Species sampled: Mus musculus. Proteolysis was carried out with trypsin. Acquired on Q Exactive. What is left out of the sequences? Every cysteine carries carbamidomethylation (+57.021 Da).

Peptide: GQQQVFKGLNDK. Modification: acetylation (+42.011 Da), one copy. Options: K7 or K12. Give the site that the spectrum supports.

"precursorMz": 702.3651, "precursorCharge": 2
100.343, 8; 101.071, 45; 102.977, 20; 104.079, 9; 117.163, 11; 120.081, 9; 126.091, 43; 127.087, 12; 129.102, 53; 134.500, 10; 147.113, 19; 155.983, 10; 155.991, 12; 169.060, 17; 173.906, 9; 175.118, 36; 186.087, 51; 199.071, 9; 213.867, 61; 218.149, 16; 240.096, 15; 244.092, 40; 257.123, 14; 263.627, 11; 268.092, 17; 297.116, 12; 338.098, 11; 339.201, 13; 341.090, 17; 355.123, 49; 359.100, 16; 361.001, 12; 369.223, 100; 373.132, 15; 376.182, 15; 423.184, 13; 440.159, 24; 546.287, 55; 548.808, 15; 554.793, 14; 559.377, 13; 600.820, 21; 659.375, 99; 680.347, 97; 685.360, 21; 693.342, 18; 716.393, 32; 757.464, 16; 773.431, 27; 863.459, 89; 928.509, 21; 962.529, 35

The site that agrees with y1 at 147.113, y3 at 376.182 and y5 at 546.287 is K7 and not K12. K7 carries the modification: GQQQVFK[Acetyl]GLNDK.

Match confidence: very strong
Matched peaks:
m/z 101.071: imm. Q
m/z 120.081: imm. F
m/z 126.091: imm. K(ac)-NH3
m/z 129.102: y1-H2O
m/z 147.113: y1
m/z 169.060: b2-NH3
m/z 186.087: b2
m/z 297.116: b3-NH3
m/z 376.182: y3
m/z 546.287: y5
m/z 600.820: y10-H2O++
m/z 716.393: y6
m/z 863.459: y7
m/z 962.529: y8